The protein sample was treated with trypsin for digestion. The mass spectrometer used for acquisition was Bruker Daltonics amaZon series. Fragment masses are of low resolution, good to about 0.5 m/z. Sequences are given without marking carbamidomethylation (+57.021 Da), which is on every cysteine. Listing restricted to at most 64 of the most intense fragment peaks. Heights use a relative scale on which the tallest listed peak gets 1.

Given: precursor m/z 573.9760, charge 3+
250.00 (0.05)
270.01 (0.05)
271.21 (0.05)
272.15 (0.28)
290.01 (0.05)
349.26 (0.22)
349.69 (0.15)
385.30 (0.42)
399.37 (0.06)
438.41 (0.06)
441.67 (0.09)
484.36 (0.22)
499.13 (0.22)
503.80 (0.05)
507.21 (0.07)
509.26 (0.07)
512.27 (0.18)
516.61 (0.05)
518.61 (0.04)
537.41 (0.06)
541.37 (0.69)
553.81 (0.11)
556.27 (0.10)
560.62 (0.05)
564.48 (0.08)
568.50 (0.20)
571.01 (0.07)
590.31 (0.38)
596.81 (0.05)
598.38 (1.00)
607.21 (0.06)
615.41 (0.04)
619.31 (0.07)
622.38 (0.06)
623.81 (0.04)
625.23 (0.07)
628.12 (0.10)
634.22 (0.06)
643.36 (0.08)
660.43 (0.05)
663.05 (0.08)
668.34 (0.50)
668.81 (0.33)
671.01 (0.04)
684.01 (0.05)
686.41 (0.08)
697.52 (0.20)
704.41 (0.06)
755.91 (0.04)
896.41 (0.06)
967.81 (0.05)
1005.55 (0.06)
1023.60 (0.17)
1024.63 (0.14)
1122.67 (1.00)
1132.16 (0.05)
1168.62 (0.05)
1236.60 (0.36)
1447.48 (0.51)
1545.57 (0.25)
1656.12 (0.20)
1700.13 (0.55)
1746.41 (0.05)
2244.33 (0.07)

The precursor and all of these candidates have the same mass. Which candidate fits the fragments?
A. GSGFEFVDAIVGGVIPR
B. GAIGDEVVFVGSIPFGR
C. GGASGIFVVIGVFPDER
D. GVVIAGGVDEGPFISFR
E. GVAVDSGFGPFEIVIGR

It's A: GSGFEFVDAIVGGVIPR.

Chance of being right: 0.99
Fragment assignments:
1122.67 b11
598.38 y6
541.37 y5
668.34 b14²⁺
385.30 y3
590.31 b12²⁺
1236.60 b13
272.15 y2
1545.57 b16
484.36 y4
499.13 y10²⁺
349.26 b4
697.52 y7
512.27 b10²⁺
1023.60 b10
349.69 y7²⁺
1024.63 b10 isotope
441.67 y9²⁺
686.41 y13²⁺
625.23 b6
1005.55 b10-H2O
607.21 b6-H2O
271.21 y5²⁺